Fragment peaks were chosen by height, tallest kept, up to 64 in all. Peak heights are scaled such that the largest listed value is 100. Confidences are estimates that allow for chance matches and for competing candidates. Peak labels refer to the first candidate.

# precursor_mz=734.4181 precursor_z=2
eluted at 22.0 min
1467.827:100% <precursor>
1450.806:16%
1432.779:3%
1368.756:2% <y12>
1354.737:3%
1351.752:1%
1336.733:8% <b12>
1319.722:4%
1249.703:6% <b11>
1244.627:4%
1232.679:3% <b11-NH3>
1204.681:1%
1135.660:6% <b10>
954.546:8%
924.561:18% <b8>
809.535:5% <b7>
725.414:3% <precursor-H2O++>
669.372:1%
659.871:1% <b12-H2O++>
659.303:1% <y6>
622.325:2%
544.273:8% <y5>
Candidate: VPRKSLKDPNNSL - 99%
Error: +0.8 ppm
Intensity explained: 79%
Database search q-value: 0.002
Protein: Protein unc-45 homolog A (UNC45A, Q9H3U1)
Observed mass: 1466.822 Da

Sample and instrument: This one is from Homo sapiens. The samples were not digested with a protease. MS used: Q Exactive.